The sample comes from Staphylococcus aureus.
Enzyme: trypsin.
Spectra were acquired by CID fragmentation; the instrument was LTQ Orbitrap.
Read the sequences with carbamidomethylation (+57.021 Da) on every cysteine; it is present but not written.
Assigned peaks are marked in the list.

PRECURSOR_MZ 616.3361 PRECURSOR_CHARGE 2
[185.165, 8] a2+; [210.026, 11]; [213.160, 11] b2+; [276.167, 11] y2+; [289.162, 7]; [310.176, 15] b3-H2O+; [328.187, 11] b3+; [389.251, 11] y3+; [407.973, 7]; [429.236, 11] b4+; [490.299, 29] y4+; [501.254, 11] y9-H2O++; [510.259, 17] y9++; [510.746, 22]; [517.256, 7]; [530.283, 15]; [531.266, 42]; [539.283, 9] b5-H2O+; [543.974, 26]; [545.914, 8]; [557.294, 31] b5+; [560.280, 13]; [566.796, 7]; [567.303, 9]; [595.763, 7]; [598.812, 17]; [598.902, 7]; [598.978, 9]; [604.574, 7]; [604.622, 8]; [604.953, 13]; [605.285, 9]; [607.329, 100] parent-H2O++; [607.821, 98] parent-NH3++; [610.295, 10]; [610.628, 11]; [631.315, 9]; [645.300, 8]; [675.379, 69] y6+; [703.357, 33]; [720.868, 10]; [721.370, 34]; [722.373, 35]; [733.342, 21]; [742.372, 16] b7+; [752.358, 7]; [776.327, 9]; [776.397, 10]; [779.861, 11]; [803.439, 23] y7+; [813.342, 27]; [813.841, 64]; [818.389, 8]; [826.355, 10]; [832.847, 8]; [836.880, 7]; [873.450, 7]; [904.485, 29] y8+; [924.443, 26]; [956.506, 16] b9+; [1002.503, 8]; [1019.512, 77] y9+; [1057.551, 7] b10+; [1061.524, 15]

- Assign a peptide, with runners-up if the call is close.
  1. VLDTQGQTLTR | 0.99

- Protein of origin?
  Phosphoribosylformylglycinamidine synthase subunit PurS (purS, A0A8G2HZG4), residues 14 to 24; number of other genes with the same peptide: 1.